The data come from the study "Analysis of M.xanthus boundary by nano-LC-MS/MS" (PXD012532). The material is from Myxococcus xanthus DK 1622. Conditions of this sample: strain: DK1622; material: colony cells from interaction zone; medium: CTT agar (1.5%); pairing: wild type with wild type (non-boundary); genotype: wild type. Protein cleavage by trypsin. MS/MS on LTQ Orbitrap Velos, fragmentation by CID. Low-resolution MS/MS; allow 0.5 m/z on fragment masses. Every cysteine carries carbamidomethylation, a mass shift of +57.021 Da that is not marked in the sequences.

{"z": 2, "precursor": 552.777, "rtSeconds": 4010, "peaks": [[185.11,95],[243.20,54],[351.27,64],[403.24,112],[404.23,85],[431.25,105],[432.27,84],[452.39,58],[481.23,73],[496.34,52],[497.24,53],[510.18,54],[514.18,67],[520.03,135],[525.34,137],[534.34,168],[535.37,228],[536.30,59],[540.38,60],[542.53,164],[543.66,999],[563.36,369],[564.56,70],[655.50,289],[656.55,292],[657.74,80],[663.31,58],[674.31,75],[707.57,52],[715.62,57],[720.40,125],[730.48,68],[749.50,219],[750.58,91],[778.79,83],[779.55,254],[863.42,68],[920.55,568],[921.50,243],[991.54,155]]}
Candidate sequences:
1. IAGNWPDGFK: 0.99
Matched intensity: 51%; Cleavages seen: 6 of 9; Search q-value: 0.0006; Protein match: Peptidase, S9C (Acylaminoacyl-peptidase) subfamily (MXAN_6601, Q1CY03); Location: 601-610; Precursor neutral mass: 1103.539 Da; Peptide ends: one end was not made by the enzyme; Order not fixed by the main ion series: P6-D7, G8-K10
Ions assigned:
185.11,b2
351.27,y3
496.34,y9^2
525.34,b5-17
543.66,p-18^2
563.36,y5
564.56,y5 M+1
749.50,y6
750.58,y6 M+1
863.42,y7
920.55,y8
921.50,y8 M+1
991.54,y9